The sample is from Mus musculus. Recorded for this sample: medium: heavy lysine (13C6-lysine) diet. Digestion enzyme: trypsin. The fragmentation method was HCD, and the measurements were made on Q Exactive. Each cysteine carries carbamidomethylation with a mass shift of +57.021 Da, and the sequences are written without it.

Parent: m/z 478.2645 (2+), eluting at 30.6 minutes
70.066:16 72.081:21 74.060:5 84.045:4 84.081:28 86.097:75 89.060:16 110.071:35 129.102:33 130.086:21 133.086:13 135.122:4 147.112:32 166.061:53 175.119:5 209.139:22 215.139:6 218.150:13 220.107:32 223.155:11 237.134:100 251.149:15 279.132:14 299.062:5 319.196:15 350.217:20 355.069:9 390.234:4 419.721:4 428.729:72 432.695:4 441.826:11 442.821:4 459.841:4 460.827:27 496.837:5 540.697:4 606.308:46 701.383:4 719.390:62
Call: VHISEATAK
P(correct): 0.99
Modified residues: none | Matched intensity: 73% | Cleavages seen: 7 of 8 | Source protein: Adenylate cyclase type 9 (Adcy9, P51830) | Residues: 529-537 | Organism: Mus musculus | Neutral mass: 954.514 Da
Annotated peaks:
- Imm-V, 72.081
- Imm-T, 74.060
- Imm-E-H2O, 84.045
- Imm-K-NH3, 84.081
- Imm-L/I, 86.097
- Imm-H, 110.071
- y1-H2O, 129.102
- y1-NH3, 130.086
- y1, 147.112
- a2, 209.139
- y2, 218.150
- internal HI-CO, 223.155
- b2, 237.134
- internal HI, 251.149
- y3, 319.196
- b3, 350.217
- y4, 390.234
- y8-H2O++, 419.721
- y8++, 428.729
- y6, 606.308
- y7-H2O, 701.383
- y7, 719.390